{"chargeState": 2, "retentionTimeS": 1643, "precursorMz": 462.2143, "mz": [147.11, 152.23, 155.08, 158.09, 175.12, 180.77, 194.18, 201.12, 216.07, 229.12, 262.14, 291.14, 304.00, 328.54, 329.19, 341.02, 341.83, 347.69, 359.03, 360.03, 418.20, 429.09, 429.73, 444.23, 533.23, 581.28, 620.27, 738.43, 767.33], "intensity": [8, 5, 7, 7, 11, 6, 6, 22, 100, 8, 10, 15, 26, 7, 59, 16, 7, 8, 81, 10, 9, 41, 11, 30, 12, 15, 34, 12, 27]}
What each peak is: y1-NH3 158.09, y1 175.12, y3 418.20, y4 533.23, b6 620.27, y6 767.33
Leading candidate: GVFSDNER
Probability: 99%
Molecular formula: C38H58N12O15; Intensity explained: 16%; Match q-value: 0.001; Species: Danio rerio; Precursor neutral mass: 922.414 Da

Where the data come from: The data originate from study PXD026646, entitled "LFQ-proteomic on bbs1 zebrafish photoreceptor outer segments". The sample under study is from Danio rerio. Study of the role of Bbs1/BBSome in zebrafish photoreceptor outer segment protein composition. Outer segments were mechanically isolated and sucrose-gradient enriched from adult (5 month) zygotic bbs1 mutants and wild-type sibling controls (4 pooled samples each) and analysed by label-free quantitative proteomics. Sample conditions: material: photoreceptor outer segments (retina); genotype: bbs1 knockout; time: adult, 5 months; extract: sucrose gradient enriched outer segments. Protease: trypsin. Precursors were fragmented using HCD; instrument: Q Exactive HF.